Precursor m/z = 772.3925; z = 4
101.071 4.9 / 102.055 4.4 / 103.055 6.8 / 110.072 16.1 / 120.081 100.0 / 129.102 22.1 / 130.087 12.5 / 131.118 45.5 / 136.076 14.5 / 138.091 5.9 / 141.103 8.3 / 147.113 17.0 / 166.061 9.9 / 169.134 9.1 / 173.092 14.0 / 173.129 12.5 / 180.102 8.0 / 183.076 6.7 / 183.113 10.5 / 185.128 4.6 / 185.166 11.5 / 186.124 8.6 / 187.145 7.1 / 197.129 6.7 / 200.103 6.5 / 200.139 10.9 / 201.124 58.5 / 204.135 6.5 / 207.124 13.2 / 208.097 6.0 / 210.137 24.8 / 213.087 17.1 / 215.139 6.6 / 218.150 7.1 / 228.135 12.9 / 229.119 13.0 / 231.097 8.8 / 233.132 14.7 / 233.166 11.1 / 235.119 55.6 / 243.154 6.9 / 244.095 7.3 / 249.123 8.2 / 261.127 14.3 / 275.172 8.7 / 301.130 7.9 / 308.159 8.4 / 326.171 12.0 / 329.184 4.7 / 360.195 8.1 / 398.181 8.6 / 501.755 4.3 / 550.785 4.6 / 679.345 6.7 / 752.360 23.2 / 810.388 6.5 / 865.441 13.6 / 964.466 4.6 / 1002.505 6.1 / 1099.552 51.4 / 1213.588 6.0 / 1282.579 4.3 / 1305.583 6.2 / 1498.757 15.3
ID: ETIQENLSNSLM(ox)LVTALNPHIGYENAAK
Posterior probability: 90%
Modified residues: oxidation on M12
Formula: C133H216N36O46S
Theoretical neutral mass: 3085.5390 Da
Error: +0.6 ppm
Explained intensity: 38%
Source protein: Fumarate hydratase class II (fumC, P07343)
Residues: 394-421
Species: Bacillus subtilis
Neutral mass: 3085.541 Da
Order not shown by the fragments: E1-T2, I3-V14, T15-L17, G22-A26
Peak assignments: 101.071: immonium Q, 102.055: a1, 110.072: immonium H, 129.102: y1-H2O, 130.087: y1-NH3, 136.076: immonium Y, 147.113: y1, 200.139: y2-H2O, 201.124: y2-NH3, 213.087: b2-H2O, 218.150: y2, 231.097: b2, 326.171: b3-H2O, 360.195: internal M(ox)LV, 501.755: y9++, 752.360: y7, 810.388: b7-H2O, 865.441: y8, 1002.505: y9, 1099.552: y10, 1213.588: y11, 1498.757: y14

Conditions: Material from Bacillus subtilis subsp. subtilis str. 168 was analysed. Recorded for this sample: strain: 168. The protease used was trypsin. Data were collected on Q Exactive.